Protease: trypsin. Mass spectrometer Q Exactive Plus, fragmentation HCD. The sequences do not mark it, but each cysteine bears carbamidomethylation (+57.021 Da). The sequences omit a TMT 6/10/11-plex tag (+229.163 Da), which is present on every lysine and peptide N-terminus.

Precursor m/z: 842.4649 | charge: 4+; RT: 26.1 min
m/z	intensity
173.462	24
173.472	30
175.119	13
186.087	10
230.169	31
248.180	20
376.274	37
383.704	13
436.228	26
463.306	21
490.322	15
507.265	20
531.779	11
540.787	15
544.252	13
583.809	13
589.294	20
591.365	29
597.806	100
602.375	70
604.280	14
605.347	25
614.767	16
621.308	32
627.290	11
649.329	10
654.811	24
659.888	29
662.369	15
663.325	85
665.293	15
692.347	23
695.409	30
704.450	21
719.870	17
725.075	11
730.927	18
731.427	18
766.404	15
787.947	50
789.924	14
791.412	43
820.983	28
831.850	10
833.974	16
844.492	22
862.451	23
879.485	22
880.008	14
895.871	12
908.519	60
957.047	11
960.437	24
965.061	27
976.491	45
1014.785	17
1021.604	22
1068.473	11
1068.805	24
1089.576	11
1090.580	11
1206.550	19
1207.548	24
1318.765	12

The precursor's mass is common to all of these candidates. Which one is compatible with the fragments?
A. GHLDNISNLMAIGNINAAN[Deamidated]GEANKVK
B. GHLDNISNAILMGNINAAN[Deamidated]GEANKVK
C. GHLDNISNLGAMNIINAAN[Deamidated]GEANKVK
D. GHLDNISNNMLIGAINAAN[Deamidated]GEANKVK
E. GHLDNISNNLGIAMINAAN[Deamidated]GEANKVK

Candidate D: GHLDNISNNMLIGAINAAN[Deamidated]GEANKVK. Counting the matched b and y ions gives 12 for A, 12 for B, 12 for C, 20 for D and 14 for E.

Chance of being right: 98%
Labelled peaks: 376.274: y1, 602.375: y7 2+, 1318.765: y8, 659.888: y8 2+, 695.409: y9 2+, 730.927: y10 2+, 787.947: y11 2+, 844.492: y12 2+, 880.008: y13 2+, 908.519: y14 2+, 965.061: y15 2+, 1021.604: y16 2+, 725.075: y17 3+, 766.404: b5, 383.704: b5 2+, 879.485: b6, 540.787: b8 2+, 597.806: b9 2+, 663.325: b10 2+, 719.870: b11 2+, 862.451: b6-NH3, 531.779: b8-H2O 2+, 589.294: b9-NH3 2+, 654.811: b10-NH3 2+, 186.087: internal-NA, 230.169: whole tag, 731.427: y10 2+ isotope